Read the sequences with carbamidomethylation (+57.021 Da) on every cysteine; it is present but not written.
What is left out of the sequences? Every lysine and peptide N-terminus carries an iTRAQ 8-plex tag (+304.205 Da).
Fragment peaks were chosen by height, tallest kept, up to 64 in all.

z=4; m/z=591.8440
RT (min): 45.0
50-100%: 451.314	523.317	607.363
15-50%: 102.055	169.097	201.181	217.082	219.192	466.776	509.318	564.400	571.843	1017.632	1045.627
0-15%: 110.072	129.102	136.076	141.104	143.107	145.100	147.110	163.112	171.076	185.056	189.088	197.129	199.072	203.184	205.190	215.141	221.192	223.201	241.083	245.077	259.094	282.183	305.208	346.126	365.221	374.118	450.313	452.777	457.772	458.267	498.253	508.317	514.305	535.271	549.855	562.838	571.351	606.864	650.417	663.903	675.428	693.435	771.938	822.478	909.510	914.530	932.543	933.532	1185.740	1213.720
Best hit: SRPSLSLPAITDEEIK, almost certain
Modifications: only the fixed ones
Calculated monoisotopic mass: 2363.3521 Da
Precursor mass error: -2.2 ppm
Explained intensity: 73%
Bond coverage: 9 of 15
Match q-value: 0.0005
Order taken from the database: S1-S6, T11-D12
Peak annotations: 607.363 is b9++ | 523.317 is b7++ | 451.314 is y1 | 1045.627 is b7 | 571.843 is b8++ | 466.776 is b6++ | 564.400 is y2 | 102.055 is E immonium | 217.082 is int(TD) | 1017.632 is a7 | 169.097 is int(PA) | 932.543 is b6 | 245.077 is int(DE) | 663.903 is b10++ | 1213.720 is b9 | 693.435 is y3 | 514.305 is b7-H2O++ | 457.772 is b6-H2O++ | 189.088 is int(TD-CO) | 914.530 is b6-H2O | 259.094 is int(EE) | 771.938 is b12++ | 241.083 is int(EE-H2O) | 458.267 is b6-NH3++ | 346.126 is int(TDE) | 282.183 is int(LPA) | 374.118 is int(DEE) | 675.428 is y3-H2O | 199.072 is int(TD-H2O) | 562.838 is b8-H2O++ | 822.478 is y4 | 498.253 is int(PAITD)

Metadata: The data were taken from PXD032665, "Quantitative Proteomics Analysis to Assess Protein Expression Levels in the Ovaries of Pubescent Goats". Taxonomy: Capra hircus. Sample conditions: strain: Anhui white goat; material: ovary; itraq mix: prepubertal and pubertal ovaries. Protease: trypsin. Instrument of acquisition: Q Exactive HF.